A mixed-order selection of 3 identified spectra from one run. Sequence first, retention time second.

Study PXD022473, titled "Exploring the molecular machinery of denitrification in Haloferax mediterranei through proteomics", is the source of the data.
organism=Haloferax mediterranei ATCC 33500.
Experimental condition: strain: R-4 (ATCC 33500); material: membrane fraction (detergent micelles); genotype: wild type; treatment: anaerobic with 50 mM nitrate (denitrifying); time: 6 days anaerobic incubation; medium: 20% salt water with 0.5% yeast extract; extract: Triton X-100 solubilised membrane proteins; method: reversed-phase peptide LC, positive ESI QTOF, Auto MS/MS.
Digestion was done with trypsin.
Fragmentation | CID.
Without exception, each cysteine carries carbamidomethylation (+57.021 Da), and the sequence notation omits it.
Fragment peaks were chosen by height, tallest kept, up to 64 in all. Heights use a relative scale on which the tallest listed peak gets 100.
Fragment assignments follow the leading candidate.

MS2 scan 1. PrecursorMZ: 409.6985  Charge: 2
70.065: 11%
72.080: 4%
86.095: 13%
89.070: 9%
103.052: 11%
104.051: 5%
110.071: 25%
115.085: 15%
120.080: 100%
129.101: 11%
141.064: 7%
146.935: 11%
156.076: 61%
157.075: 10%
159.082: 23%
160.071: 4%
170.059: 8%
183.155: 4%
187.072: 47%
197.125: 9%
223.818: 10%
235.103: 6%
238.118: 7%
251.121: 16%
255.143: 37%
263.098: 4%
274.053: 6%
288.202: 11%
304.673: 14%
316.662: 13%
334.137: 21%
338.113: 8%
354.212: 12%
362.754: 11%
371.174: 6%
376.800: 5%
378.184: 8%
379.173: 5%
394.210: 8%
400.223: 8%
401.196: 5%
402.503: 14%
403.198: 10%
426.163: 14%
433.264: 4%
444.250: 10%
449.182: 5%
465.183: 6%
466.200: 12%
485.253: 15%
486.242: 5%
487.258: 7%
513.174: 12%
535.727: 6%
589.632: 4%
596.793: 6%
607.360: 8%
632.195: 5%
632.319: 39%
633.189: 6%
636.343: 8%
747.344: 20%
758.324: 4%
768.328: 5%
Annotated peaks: 156.076 y1 +H, 255.143 y2 +V, 354.212 y3 +V, 485.253 y4 +M, 632.319 y5 +F, 316.662 y5^2, 747.344 y6 +D, 187.072 b2 +AD, 334.137 b3 +F, 465.183 b4 +M, 378.184 int(FMV), 72.080 immonium V, 104.051 immonium M, 110.071 immonium H, 120.080 immonium F
Likeliest peptide: ADFMVVH, almost certain, 99%
Elution time: 47.3 minutes

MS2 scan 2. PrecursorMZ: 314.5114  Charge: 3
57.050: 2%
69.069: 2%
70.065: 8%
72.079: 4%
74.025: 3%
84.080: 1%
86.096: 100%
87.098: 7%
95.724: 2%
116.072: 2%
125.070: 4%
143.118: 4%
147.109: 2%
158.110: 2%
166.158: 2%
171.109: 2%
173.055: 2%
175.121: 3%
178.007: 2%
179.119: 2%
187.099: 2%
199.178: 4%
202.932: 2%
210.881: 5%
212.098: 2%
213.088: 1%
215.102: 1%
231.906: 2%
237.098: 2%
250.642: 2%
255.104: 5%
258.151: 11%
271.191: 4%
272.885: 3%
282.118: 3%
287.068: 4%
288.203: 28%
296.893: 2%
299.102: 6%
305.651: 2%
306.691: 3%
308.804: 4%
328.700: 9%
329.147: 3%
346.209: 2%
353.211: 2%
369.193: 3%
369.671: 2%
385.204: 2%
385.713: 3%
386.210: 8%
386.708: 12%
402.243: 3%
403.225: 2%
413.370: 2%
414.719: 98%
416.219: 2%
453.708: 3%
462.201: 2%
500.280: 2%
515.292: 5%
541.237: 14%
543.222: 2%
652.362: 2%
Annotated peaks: 175.121 y1 +R, 288.203 y2 +L, 403.225 y3 +D, 500.280 y4 +P, 250.642 y4^2, 328.700 y5^2 +R, 386.210 y6^2 +N[+0.9840], 414.719 y7^2 +G, 171.109 b2 +IG, 143.118 a2, 173.055 int(GN[+0.9840]), 213.088 int(PD), 70.065 immonium P, 86.096 immonium L/I, 87.098 immonium L/I+i
Likeliest peptide: IGN[+0.9840]RPDLR, almost certain, 99%
Elution time: 22.4 minutes

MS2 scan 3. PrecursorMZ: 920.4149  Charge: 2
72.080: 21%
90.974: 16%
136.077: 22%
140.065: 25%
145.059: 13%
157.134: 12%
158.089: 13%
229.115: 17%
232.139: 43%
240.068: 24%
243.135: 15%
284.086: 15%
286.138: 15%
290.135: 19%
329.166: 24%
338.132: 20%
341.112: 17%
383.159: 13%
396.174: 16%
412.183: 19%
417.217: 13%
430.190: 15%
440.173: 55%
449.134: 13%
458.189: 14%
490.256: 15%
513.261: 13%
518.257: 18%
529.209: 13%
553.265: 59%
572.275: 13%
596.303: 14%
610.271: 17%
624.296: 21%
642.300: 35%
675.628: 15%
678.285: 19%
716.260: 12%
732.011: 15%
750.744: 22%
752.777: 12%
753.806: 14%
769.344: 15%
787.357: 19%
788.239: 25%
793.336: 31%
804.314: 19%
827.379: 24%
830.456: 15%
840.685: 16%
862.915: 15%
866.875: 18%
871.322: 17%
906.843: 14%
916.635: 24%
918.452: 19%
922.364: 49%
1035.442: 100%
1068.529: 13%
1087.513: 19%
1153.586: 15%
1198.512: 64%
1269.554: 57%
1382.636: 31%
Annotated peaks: 232.139 y2 +GR, 417.217 y4 +NA, 678.285 y6 +CT, 793.336 y7 +D, 922.364 y8 +E, 1035.442 y9 +I, 1198.512 y10 +Y, 1269.554 y11 +A, 1382.636 y12 +L, 827.379 y15^2 +N[+0.9840]GV, 458.189 b5, 642.300 b7 +LA, 918.452 b9 +YI, 284.086 b3-H2O, 341.112 b4-H2O, 440.173 b5-H2O, 553.265 b6-H2O, 624.296 b7-H2O, 787.357 b8-H2O, 430.190 a5, 72.080 immonium V, 136.077 immonium Y
Likeliest peptide: EGN[+0.9840]GVLAYIEDCTNAGR, almost certain, 98%
Elution time: 80.5 minutes